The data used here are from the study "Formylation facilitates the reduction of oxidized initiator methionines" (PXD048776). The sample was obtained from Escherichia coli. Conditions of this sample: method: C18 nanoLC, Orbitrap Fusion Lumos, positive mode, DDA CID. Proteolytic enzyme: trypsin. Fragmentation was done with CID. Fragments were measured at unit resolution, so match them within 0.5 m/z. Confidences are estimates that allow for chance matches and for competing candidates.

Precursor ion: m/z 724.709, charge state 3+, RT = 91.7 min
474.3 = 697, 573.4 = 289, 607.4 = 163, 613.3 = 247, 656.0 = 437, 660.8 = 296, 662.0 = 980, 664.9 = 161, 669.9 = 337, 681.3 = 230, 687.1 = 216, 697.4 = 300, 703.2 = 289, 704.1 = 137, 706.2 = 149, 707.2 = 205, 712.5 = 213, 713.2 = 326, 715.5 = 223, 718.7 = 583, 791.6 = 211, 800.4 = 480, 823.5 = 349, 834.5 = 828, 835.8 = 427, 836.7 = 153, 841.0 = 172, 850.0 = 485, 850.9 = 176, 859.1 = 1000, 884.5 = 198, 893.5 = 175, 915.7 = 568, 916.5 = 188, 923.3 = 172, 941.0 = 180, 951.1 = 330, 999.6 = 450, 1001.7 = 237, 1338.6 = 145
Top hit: LGTALAM[Oxidation]AVDHEINM[Oxidation]VSLVR, 99%
Modifications: oxidation on M7 and oxidation on M15 | Formula: C92H158N26O30S2 | Bonds covered: 14 of 19 | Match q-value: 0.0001 | From protein: NADH-quinone oxidoreductase subunit F (nuoF, P31979) | Location: 321-340 | Order taken from the database: M7-V9, H11-E12, N14-M15, L18-V19
Assigned peaks: y(4) at 474.3; y(5) at 573.4; y(10)++ at 607.4; b(12)++ at 613.3; b(13)-H2O++ at 660.8; y(11)++ at 664.9; b(13)++ at 669.9; y(19)+++ at 687.1; parent-H2O+++ at 718.7; b(15)-H2O++ at 791.6; b(15)++ at 800.4; y(14)++ at 823.5; y(7) at 834.5; b(16)-H2O++ at 841.0; b(16)++ at 850.0; y(15)++ at 859.1; b(17)-H2O++ at 884.5; b(17)++ at 893.5; y(16)++ at 915.7; b(18)-H2O++ at 941.0; y(17)++ at 951.1; b(19)++ at 999.6; y(18)++ at 1001.7; b(13) at 1338.6